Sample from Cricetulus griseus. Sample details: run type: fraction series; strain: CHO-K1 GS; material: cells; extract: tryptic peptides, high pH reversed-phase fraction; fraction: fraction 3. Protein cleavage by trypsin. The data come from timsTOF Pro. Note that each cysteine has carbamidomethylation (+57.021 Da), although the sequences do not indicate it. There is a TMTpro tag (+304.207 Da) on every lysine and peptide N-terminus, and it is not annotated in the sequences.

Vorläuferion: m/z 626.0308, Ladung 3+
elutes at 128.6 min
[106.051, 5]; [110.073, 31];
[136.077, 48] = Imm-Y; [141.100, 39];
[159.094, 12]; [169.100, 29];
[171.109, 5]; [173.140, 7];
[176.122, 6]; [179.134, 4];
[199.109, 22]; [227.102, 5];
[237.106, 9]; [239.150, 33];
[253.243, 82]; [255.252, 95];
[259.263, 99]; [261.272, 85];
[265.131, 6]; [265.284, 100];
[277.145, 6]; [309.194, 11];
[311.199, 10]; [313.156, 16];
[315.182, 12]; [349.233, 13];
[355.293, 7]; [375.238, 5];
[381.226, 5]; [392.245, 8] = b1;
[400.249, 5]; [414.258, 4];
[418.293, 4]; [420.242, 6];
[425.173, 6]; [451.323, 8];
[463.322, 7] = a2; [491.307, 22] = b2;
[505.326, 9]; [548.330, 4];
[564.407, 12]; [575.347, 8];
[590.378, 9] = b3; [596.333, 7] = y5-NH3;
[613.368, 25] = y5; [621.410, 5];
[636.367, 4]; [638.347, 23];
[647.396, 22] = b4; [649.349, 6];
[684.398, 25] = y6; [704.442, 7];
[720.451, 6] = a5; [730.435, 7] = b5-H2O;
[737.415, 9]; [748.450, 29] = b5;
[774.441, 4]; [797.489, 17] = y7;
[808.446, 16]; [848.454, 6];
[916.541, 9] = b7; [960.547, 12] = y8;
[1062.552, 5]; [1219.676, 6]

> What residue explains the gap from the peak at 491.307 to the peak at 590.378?
The residue mass of valine (V) is 99.068, which matches the gap of 99.071.

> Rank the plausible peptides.
SVVGTPAYLAPEVLR
Match probability: 0.99

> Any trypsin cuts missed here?
Missed sites: 0.

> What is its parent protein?
Serine/threonine-protein kinase (Prkd1, A0A8C2MNN4), residues 748 to 762 (other genes whose proteins hold it: 2).

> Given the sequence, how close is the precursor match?
Using the theoretical m/z of 626.0336, one obtains an error of -4.5 ppm.